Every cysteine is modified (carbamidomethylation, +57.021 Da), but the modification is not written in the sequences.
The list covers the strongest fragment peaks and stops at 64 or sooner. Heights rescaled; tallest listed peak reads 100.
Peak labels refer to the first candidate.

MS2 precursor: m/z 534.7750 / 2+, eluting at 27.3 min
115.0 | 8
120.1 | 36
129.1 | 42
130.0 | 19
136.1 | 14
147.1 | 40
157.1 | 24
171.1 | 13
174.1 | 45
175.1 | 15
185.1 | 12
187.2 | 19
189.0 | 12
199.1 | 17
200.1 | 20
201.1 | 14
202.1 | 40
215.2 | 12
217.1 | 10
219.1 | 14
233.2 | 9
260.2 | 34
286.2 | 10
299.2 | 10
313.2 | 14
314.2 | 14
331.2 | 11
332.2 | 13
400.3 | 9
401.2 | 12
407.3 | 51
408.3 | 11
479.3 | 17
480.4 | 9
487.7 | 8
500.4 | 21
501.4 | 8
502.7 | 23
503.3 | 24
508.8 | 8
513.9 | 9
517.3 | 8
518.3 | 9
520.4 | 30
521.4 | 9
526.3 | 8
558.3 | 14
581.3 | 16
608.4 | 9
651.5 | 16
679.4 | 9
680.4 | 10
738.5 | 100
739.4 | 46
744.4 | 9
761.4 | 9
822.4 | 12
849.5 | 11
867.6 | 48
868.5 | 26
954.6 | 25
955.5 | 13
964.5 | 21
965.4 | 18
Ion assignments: 147.1 (y1), 260.2 (y2), 407.3 (y3), 520.4 (y4), 651.5 (y5), 738.5 (y6), 867.6 (y7), 954.6 (y8), 202.1 (b2), 331.2 (b3), 129.1 (y1-H2O), 849.5 (y7-H2O), 185.1 (b2-NH3), 313.2 (b3-H2O), 400.3 (b4-H2O), 401.2 (b4-NH3), 174.1 (a2), 120.1 (imm. F), 408.3 (y3 isotope), 521.4 (y4 isotope), 739.4 (y6 isotope), 868.5 (y7 isotope), 955.5 (y8 isotope)
Potential peptides: {"NSESMIFLK": "99%"}
PTMs: none
Theoretical neutral mass: 1067.5321 Da
Organism: Nitrosopumilus maritimus
Stretches of unproven order: none

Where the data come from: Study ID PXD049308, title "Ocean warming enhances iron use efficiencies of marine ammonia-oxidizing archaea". The sample was obtained from Nitrosopumilus maritimus SCM1. The sample was digested using trypsin. Acquisition instrument: Orbitrap Fusion. MS2 resolution: low (0.5 m/z tolerance).